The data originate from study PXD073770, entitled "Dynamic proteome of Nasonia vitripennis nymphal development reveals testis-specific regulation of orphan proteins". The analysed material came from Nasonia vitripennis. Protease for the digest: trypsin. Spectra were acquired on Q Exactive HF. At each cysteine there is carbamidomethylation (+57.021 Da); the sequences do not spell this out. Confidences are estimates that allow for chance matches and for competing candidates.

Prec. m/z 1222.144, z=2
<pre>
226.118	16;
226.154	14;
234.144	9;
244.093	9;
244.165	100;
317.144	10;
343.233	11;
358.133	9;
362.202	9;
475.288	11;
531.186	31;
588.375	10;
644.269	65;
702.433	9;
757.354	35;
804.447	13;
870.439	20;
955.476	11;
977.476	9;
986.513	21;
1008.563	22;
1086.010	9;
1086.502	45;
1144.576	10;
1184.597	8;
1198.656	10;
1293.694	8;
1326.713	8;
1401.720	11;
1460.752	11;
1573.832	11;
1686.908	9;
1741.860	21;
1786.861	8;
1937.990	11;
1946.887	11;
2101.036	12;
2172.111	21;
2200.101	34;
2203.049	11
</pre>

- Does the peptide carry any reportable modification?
  Yes, acetylation on the N-terminus.

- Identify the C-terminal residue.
  Lysine [K].

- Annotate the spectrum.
  226.154 y2-H2O, 244.093 int(DQ), 244.165 y2, 343.233 y3, 358.133 int(DQN), 531.186 b4, 644.269 b5, 757.354 b6, 870.439 b7, 1198.656 y10, 1401.720 b11, 1460.752 y12, 1573.832 y13, 1686.908 y14, 1741.860 b14, 1937.990 b16, 2101.036 b17, 2172.111 a18, 2200.101 b18

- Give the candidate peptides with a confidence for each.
  (+42.01)-MDQNLLLLFDRPNEPVYVPK, 99%

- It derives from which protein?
  Tyrosinase copper-binding domain-containing protein (100116823, A0A7M6UVN2), residues 1 to 20.

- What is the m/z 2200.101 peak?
  The signal at m/z 2200.101 corresponds to b18, namely the first 18 residues (MDQNLLLLFDRPNEPVYV), charge 1+.